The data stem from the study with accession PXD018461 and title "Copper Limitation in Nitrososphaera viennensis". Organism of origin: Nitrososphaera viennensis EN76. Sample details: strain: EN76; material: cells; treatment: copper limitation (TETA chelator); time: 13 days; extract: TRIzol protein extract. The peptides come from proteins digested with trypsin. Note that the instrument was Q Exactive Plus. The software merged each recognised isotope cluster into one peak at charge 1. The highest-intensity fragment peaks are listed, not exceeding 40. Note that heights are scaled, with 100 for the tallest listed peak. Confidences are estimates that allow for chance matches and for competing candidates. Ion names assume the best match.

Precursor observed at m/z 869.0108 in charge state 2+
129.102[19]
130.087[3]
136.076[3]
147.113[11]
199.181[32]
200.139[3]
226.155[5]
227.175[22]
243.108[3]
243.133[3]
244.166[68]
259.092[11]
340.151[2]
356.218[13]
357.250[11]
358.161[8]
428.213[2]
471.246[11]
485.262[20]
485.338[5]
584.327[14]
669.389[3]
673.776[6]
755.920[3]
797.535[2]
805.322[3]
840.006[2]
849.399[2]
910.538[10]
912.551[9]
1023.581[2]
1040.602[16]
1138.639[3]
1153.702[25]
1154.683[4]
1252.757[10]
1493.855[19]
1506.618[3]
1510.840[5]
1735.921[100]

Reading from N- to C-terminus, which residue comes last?
K (lysine).

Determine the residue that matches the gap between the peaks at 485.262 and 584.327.
Difference 99.065, in line with valine (V) (residue mass 99.068).

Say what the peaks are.
129.102,y_1-18
130.087,y_1-17
147.113,y_1
199.181,a_2
226.155,y_2-18
227.175,b_2
243.133,IE internal
244.166,y_2
259.092,EE internal
340.151,EEV-18 internal
356.218,b_3
357.250,y_3
358.161,EEV internal
428.213,IQDA internal
471.246,IEEV internal
485.262,b_4
485.338,y_4
584.327,b_5
755.920,y_13^2
797.535,y_7
912.551,y_8
1023.581,y_9-17
1040.602,y_9
1153.702,y_10
1252.757,y_11
1493.855,b_13
1510.840,y_13

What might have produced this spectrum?
LIEEVIQDAQLKIPK, 0.99

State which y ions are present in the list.
y1, y2, y3, y4, y7, y8, y9, y10, y11 and y13.

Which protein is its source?
histidine kinase (NVIE_001040, A0A060HFY7), residues 446 to 460.

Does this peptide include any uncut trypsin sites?
The enzyme failed to cut after K12, giving a count of 1.

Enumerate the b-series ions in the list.
b2, b3, b4, b5 and b13.